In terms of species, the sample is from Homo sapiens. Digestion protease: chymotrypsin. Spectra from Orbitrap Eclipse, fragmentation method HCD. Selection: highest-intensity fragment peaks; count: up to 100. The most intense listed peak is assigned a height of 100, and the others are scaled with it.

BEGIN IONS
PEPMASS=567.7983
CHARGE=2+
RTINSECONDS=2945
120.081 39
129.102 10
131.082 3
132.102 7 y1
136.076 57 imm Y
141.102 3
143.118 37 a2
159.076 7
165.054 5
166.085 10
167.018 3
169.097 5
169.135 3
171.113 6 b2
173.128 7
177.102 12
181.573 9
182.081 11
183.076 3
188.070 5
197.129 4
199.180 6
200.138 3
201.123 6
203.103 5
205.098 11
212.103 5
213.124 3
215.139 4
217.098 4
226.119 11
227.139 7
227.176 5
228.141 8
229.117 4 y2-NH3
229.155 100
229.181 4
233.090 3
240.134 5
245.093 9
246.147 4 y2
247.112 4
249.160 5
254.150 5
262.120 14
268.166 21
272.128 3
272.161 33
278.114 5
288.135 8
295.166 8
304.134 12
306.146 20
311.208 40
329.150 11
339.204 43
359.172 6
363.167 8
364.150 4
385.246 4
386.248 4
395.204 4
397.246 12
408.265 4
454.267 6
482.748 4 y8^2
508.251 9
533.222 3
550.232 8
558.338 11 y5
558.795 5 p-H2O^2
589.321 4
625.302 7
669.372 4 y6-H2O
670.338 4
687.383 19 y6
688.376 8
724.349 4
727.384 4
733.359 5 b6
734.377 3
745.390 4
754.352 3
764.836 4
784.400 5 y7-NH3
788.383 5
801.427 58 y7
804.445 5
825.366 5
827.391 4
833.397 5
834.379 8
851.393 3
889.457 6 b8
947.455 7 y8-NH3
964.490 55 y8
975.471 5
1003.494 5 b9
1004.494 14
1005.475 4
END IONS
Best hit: GLYNERVGNL
Certainty: confident, 99%
PTMs: none | Chemical formula: C49H79N15O16 | Calculated mass: 1133.5829 Da | Precursor error: -0.8 ppm | Cleavages seen: 7 of 9 | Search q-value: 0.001 | Protein match: Aspartate aminotransferase, cytoplasmic (GOT1, P17174) | Protein positions: 262-271 | Precursor neutral mass: 1133.582 Da | Residues the ladder does not order: G1-L2, V7-G8